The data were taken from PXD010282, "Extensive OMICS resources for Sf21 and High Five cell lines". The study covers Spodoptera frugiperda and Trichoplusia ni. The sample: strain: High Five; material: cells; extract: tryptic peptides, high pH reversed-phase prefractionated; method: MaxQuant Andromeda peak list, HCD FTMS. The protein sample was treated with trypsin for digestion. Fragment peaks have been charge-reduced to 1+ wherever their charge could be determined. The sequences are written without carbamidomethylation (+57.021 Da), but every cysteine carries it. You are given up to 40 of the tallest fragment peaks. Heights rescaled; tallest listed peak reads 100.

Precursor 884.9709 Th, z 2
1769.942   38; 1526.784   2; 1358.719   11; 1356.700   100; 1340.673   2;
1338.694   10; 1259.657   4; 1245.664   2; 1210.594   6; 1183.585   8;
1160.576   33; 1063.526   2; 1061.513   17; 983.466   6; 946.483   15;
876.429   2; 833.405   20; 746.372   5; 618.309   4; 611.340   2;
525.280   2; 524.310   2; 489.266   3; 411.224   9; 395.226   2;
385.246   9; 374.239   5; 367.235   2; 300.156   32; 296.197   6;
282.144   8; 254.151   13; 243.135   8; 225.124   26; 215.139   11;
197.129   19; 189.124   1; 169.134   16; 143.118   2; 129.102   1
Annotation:
- y3 +NLK, 374.239
- y4 +D, 489.266
- y5 +E, 618.309
- y6 +Q, 746.372
- y7 +S, 833.405
- y8 +L, 946.483
- y9 +D, 1061.513
- y10 +V, 1160.576
- y11 +V, 1259.657
- y12 +P, 1356.700
- b2 +EL, 243.135
- b3 +G, 300.156
- y1-H2O, 129.102
- y12-H2O, 1338.694
- b2-H2O, 225.124
- b3-H2O, 282.144
- b4-H2O, 395.226
- a2, 215.139
- PV-CO internal, 169.134
- PV internal, 197.129
- PVV internal, 296.197
- GLPV internal, 367.235
- PVVD internal, 411.224
- PVVDL internal, 524.310
- PVVDLS internal, 611.340
Match: ELGLPVVDLSQEDNLK (confidence 99%)
Mods: none; Elemental formula: C77H129N19O28; Calculated mass: 1767.9254 Da; Error: +1.0 ppm; Cleavages seen: 12 of 15; Measured neutral mass: 1767.927 Da